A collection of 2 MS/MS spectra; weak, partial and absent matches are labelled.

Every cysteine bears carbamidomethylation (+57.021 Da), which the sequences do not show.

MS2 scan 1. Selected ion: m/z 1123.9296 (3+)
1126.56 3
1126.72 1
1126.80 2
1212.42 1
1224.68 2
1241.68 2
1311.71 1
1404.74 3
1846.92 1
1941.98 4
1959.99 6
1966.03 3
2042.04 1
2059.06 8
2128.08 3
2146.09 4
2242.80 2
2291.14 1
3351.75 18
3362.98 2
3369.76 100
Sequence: QHYLRPSLFVYPEESLVSGSSTLFSALLTK (low)
What each peak is:
ion	m/z
y12	1224.68
y13	1311.71
y19	1966.03
b10	1241.68
b11	1404.74
b15	1846.92
b16	1959.99
b17	2059.06
b18	2146.09
b16-H2O	1941.98
b17-NH3	2042.04
b18-H2O	2128.08
parent	3369.76

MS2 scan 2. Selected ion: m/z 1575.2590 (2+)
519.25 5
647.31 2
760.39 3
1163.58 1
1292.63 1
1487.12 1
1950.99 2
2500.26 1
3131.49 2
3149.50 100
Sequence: SLLSM[+15.9949]LSDLQIYQDSFEQQFLQETNR (low)
What each peak is:
ion	m/z
y4	519.25
y5	647.31
y6	760.39
y9	1163.58
y10	1292.63
parent	3149.50

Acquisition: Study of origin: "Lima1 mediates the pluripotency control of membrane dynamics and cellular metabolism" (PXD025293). The sample was taken from Mus musculus. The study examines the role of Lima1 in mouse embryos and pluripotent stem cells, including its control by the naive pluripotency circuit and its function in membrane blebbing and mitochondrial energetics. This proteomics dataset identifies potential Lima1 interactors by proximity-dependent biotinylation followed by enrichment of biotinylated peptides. Proximity-biotinylated lysates (1 mg) digested with LysC/trypsin; biotinylated peptides enriched with anti-biotin antibody beads; C18 Stage tips; nanoElute C18 90 min gradient; timsTOF Pro positive mode PASEF. Digestion: trypsin. Measured on timsTOF Pro. The peak lists were processed by MaxQuant, which moves fragments of known charge to their 1+ m/z.